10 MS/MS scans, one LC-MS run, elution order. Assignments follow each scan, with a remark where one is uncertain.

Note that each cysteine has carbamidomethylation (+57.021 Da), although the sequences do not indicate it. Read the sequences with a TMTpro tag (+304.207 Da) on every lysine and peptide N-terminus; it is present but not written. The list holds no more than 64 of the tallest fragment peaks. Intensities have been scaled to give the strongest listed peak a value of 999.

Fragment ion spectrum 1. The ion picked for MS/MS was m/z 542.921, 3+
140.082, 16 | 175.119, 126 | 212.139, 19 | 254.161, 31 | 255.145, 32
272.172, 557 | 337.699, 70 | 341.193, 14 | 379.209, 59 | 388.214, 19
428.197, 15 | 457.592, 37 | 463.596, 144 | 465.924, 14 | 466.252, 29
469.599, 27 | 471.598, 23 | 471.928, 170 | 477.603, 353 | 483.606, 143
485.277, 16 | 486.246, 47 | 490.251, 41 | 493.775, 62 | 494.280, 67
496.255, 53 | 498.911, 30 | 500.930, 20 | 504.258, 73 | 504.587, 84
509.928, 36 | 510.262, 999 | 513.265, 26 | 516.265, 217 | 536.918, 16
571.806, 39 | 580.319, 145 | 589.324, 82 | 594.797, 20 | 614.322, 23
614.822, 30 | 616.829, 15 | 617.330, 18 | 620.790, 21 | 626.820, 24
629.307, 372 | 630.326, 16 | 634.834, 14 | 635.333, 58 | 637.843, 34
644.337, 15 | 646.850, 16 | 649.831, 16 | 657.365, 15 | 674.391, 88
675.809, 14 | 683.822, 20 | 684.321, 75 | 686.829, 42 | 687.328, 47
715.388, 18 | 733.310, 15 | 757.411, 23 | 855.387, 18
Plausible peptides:
#1 SRGS(ph)PRYS(ph)PR	0.75
#2 S(ph)RGSPRYS(ph)PR	0.25
The fragments leave the site open.
Peak annotations, assuming the first: p-H3PO4+++ at 510.262, y2 at 272.172, b8-H3PO4++ at 629.307, y1 at 175.119, b4-H3PO4 at 674.391, y4-H3PO4 at 504.258, b4-H3PO4++ at 337.699, y6-H3PO4++ at 379.209, y2-NH3 at 255.145, y2-H2O at 254.161, b6++ at 513.265, y6-H3PO4 at 757.411, b7++ at 594.797, y6 at 855.387, p-H2O+++ at 536.918, y6++ at 428.197, y3-H3PO4 at 341.193

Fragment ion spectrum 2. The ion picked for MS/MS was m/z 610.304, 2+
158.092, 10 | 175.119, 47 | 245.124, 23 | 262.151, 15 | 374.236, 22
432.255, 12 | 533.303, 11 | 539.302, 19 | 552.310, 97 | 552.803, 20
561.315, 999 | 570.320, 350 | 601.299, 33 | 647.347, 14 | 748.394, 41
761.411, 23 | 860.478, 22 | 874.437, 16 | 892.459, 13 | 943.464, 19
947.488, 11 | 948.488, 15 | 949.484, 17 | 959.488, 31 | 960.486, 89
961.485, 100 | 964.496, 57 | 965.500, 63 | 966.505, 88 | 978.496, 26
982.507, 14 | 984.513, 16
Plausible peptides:
#1 S(ph)TNTAVSR	0.99
Modifications: phosphorylation on S1
Peak annotations: p-H3PO4++ at 561.315, y1 at 175.119, y7 at 748.394, p-H2O++ at 601.299, b5-H3PO4 at 761.411, y2-NH3 at 245.124, b6-H3PO4 at 860.478, y2 at 262.151, y6 at 647.347, y4 at 432.255, y5 at 533.303, y1-NH3 at 158.092

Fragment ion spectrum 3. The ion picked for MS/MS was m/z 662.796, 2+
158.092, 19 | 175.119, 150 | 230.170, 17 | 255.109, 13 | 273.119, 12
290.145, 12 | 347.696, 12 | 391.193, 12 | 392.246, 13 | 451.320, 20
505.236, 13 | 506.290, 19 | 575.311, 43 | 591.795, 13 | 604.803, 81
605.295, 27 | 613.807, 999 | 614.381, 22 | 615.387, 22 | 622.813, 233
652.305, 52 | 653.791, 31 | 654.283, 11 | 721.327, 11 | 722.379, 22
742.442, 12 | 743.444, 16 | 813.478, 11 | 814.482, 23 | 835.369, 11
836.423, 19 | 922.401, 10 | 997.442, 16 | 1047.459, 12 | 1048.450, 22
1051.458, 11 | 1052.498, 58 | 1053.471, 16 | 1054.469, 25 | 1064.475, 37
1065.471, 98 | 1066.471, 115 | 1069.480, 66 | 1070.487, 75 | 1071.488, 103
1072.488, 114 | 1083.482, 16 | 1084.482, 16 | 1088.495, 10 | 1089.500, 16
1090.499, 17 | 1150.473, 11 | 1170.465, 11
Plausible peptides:
#1 SNS(ph)FNTDR	0.99
Modifications: phosphorylation on S3
Peak annotations: p-H3PO4++ at 613.807, y1 at 175.119, b7-H3PO4 at 1052.498, y5 at 652.305, b3-H3PO4 at 575.311, p-H2O++ at 653.791, b4-H3PO4 at 722.379, b5-H3PO4 at 836.423, y1-NH3 at 158.092, b2 at 506.290, b1 at 392.246, y4 at 505.236, y2-NH3 at 273.119, y3 at 391.193, y2 at 290.145, y6-H3PO4 at 721.327, y7-H3PO4 at 835.369, p-NH3++ at 654.283, b7 at 1150.473

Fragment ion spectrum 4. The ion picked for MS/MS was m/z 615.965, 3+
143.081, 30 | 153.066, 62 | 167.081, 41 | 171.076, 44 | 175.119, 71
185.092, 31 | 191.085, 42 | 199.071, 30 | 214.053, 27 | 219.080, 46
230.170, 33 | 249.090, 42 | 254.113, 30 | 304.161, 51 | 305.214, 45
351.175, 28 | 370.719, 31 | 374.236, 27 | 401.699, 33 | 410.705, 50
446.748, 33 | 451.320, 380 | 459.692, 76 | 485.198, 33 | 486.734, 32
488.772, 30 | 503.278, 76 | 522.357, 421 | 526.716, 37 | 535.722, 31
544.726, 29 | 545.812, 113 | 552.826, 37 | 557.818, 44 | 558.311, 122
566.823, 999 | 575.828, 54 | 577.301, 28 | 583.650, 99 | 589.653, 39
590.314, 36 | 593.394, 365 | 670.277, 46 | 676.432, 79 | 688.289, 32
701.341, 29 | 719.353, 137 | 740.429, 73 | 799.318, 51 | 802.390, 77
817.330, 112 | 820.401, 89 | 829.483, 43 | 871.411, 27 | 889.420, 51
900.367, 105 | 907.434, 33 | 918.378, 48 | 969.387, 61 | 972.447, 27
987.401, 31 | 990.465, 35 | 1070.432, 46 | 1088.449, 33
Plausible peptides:
#1 S(ph)ESETSTM(ox)AAK	0.98
Modifications: phosphorylation on S1 and oxidation on M8
Peak annotations: y2 at 522.357, y1 at 451.320, y3 at 593.394, b4-H3PO4 at 719.353, b4 at 817.330, b5-H2O at 900.367, b5-H3PO4 at 820.401, y4-CH4SO at 676.432, b2-H3PO4 at 503.278, y4 at 740.429, b4-H2O at 799.318, b5 at 918.378, b3-H2O at 670.277, M(ox)A internal at 219.080, intact tag at 305.214, TM(ox) internal at 249.090, M(ox)A-CO internal at 191.085, b3-H3PO4 at 590.314, b7-H2O at 1088.449, b6-H3PO4 at 907.434, b3 at 688.289, b6-H2O at 987.401, y4++ at 370.719, AA internal at 143.081

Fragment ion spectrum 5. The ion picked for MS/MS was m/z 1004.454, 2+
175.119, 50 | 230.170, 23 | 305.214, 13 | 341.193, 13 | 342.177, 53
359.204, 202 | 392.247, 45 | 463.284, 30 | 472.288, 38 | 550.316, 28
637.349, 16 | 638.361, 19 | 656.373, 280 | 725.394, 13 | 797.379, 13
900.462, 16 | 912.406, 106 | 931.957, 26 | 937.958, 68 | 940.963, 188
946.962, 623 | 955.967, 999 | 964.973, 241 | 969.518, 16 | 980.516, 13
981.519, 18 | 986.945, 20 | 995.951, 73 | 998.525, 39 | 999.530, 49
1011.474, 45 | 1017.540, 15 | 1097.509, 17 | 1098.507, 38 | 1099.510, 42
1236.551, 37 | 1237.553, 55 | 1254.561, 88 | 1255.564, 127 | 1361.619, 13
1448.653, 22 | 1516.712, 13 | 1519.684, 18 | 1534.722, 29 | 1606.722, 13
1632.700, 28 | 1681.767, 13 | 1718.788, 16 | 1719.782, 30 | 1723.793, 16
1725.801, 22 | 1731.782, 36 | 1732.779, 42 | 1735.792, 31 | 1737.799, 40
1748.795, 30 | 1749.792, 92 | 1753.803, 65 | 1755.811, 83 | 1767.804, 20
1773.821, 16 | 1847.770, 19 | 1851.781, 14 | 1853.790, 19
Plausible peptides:
#1 SASSCDVSSS(ph)PSLPSR	0.95
Modifications: phosphorylation on S10
Peak annotations: y6 at 656.373, y3 at 359.204, b10-H3PO4 isotope at 1255.564, b6 at 912.406, b10-H3PO4 at 1254.561, p-NH3++ at 995.951, y3-NH3 at 342.177, y1 at 175.119, y10-H3PO4 isotope at 999.530, b7 at 1011.474, b1 at 392.247, b8 isotope at 1099.510, y10-H3PO4 at 998.525, y4 at 472.288, b8 at 1098.507, b2 at 463.284, b3 at 550.316, y6-H2O at 638.361, b4 at 637.349, intact tag at 305.214, y7-H3PO4 at 725.394, y3-H2O at 341.193, b5 at 797.379

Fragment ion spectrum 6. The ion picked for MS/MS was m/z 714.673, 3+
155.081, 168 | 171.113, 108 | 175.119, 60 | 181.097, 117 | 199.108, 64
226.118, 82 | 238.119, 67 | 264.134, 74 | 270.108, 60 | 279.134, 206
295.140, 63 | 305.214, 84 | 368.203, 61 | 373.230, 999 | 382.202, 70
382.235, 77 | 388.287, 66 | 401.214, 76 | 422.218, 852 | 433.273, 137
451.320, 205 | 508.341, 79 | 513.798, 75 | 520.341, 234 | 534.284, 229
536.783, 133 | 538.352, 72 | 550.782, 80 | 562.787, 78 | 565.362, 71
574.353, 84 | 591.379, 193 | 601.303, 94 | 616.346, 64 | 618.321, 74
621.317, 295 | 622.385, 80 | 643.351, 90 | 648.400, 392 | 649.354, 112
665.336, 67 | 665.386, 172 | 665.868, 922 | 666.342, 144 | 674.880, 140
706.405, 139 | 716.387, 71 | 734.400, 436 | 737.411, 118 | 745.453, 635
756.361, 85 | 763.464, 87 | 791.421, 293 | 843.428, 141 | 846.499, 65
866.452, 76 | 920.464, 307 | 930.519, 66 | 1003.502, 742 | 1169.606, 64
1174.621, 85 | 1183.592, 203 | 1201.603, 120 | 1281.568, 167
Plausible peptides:
#1 GGDSIGET(ph)PTPGAS(ph)K	0.99
Modifications: phosphorylation on T8 and phosphorylation on S14
Peak annotations: y5-H3PO4++ at 373.230, y5++ at 422.218, b8-H3PO4 at 1003.502, y5-H3PO4 at 745.453, b5 at 734.400, y4-H3PO4 at 648.400, b7 at 920.464, b4 at 621.317, b6 at 791.421, y2-H3PO4 at 520.341, b3 at 534.284, y1 at 451.320, y3-H3PO4 at 591.379, PG internal at 155.081, b10-H2O at 1281.568, y5 at 843.428, a5 at 706.405, b10-H3PO4 at 1201.603, PT-H2O internal at 181.097, IG internal at 171.113, intact tag at 305.214, PGA internal at 226.118, y8-H3PO4++ at 562.787, y2 at 618.321, b5-H2O at 716.387, y6-H3PO4 at 846.499, PT internal at 199.108

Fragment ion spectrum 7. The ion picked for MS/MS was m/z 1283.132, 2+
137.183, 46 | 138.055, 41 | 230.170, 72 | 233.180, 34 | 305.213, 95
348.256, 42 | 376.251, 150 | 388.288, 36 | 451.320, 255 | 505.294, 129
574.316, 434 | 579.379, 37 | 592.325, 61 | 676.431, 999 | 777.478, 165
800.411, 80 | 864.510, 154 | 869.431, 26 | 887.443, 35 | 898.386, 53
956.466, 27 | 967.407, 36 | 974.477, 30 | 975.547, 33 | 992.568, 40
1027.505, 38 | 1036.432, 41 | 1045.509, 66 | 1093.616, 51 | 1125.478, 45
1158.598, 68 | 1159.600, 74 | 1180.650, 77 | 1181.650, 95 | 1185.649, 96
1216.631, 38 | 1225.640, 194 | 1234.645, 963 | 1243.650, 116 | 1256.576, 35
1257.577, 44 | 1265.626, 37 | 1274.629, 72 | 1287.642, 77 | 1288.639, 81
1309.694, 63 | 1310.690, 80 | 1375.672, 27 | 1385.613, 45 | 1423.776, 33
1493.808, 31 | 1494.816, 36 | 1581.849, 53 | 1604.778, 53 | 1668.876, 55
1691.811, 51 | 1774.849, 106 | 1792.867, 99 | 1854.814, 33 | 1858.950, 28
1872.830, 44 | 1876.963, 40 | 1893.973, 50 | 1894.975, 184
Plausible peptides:
#1 AES(ph)PESSAIESTQSTPQK	0.99
Modifications: phosphorylation on S3
Peak annotations: y3 at 676.431, b3-H3PO4 at 574.316, y1 at 451.320, y4 at 777.478, y5 at 864.510, b1 at 376.251, b2 at 505.294, intact tag at 305.213, y8 isotope at 1181.650, b10-H3PO4 isotope at 1288.639, y9 isotope at 1310.690, b5-H3PO4 at 800.411, b10-H3PO4 at 1287.642, y8 at 1180.650, b9-H3PO4 isotope at 1159.600, p-NH3++ at 1274.629, b9-H3PO4 at 1158.598, b8-H3PO4 at 1045.509, y9 at 1309.694, b5 at 898.386, y7 at 1093.616, y15 at 1893.973, b8-H2O at 1125.478, b10 at 1385.613, b9 isotope at 1257.577, a1 at 348.256, y6 at 992.568, y2 at 579.379, b6-H2O at 967.407, y11 isotope at 1494.816, b6-H3PO4 at 887.443, b9 at 1256.576, y6-NH3 at 975.547, y11 at 1493.808, b7-H3PO4 at 974.477

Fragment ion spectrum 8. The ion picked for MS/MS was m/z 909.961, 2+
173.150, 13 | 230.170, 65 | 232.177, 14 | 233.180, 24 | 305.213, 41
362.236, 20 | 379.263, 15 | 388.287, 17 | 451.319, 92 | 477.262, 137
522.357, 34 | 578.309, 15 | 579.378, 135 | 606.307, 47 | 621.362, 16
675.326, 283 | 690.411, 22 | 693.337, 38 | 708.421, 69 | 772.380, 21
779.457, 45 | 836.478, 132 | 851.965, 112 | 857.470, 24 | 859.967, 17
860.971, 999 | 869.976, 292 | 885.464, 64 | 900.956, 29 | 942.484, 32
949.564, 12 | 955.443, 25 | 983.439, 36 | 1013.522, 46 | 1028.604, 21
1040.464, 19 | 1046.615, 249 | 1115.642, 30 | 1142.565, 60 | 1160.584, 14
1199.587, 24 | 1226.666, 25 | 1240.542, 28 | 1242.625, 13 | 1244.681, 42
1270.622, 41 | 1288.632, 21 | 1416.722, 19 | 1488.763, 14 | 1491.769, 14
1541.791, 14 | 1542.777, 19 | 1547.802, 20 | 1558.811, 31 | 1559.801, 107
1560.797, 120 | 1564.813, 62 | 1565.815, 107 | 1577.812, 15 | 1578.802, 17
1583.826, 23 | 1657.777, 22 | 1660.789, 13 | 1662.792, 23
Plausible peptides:
#1 GDES(ph)PLGAEGAK	0.99
Modifications: phosphorylation on S4
Peak annotations: p-H3PO4++ at 860.971, b4-H3PO4 at 675.326, y8 at 1046.615, b2 at 477.262, y3 at 579.378, y6 at 836.478, y1 at 451.319, y4 at 708.421, b6-H3PO4 at 885.464, b9-H3PO4 at 1142.565, b3 at 606.307, b8-H3PO4 at 1013.522, y5 at 779.457, y10-H3PO4 at 1244.681, b11-H3PO4 at 1270.622, intact tag at 305.213, b6 at 983.439, y2 at 522.357, b7-H3PO4 at 942.484, y9-H3PO4 at 1115.642, p-H2O++ at 900.956, b9 at 1240.542, a6 at 955.443, b10-H3PO4 at 1199.587, y4-H2O at 690.411, b5-H3PO4 at 772.380, y8-H2O at 1028.604, b1 at 362.236, b7 at 1040.464, a3 at 578.309, y7 at 949.564

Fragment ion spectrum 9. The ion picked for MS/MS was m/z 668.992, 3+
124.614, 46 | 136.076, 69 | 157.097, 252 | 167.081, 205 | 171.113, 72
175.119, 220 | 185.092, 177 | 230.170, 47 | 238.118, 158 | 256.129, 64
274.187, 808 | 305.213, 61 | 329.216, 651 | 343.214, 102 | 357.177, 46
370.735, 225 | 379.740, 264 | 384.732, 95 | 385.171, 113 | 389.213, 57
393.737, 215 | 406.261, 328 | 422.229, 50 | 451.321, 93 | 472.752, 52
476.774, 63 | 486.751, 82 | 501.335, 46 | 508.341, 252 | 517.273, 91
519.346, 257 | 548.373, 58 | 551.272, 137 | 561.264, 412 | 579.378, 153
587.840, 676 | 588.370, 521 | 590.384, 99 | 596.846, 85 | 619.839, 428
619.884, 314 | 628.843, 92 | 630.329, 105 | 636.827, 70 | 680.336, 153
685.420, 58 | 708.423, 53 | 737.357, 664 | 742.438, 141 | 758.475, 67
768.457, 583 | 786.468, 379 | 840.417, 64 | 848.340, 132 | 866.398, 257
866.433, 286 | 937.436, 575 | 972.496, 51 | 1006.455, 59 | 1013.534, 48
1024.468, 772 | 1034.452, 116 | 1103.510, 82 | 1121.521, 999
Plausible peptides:
#1 TLS(ph)PTPSAEGYQDVR	0.99
Modifications: phosphorylation on S3
Peak annotations: y10 at 1121.521, y2 at 274.187, y9 at 1024.468, y6 at 737.357, y8 at 937.436, b3-H3PO4 at 588.370, y10++ at 561.264, b5-H3PO4 at 786.468, b1 at 406.261, b5-H2O at 866.433, b2 at 519.346, y7 at 866.398, PS-CO internal at 157.097, y1 at 175.119, PS-H2O internal at 167.081, PS internal at 185.092, PSA-H2O internal at 238.118, y5 at 680.336, PSAE internal at 385.171, y4 at 517.273, y10-H2O at 1103.510, Imm-Y at 136.076, PSA internal at 256.129, intact tag at 305.213, y9-H2O at 1006.455, b4-H3PO4 at 685.420, y3 at 389.213, TPSA internal at 357.177, b2-H2O at 501.335

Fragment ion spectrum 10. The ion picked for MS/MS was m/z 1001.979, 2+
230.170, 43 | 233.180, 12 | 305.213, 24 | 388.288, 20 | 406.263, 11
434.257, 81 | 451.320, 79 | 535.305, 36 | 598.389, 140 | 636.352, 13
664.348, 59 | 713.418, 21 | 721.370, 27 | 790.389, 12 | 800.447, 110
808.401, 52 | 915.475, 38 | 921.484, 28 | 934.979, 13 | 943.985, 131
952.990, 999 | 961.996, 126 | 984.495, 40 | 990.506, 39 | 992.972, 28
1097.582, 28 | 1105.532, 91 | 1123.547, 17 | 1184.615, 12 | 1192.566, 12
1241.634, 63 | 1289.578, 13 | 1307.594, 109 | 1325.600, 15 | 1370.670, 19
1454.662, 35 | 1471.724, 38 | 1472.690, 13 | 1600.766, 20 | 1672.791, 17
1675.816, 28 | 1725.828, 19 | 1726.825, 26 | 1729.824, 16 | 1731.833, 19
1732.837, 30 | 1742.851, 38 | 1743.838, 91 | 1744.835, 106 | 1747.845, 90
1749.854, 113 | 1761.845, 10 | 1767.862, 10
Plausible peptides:
#1 ETEGSLS(ph)DSDFK	0.99
Modifications: phosphorylation on S7
Peak annotations: p-H3PO4++ at 952.990, y2 at 598.389, y4 at 800.447, b10-H3PO4 at 1307.594, b8-H3PO4 at 1105.532, b1 at 434.257, y1 at 451.320, y9-H3PO4 at 1241.634, b3 at 664.348, b5 at 808.401, y6-H3PO4 at 984.495, b7-H3PO4 at 990.506, y11-H3PO4 at 1471.724, y5 at 915.475, b2 at 535.305, b11-H3PO4 at 1454.662, b6 at 921.484, y7-H3PO4 at 1097.582, p-H2O++ at 992.972, b4 at 721.370, intact tag at 305.213, y3 at 713.418, y10-H3PO4 at 1370.670, a3 at 636.352, y8-H3PO4 at 1184.615, b5-H2O at 790.389, b9-H3PO4 at 1192.566, a1 at 406.263

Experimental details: Organism: Homo sapiens. Conditions of this sample: run type: fraction series; extract: Fe-NTA phosphopeptide enrichment; fraction: 19. The digest was prepared with trypsin. The instrument was Orbitrap Ascend, and the fragmentation method was HCD.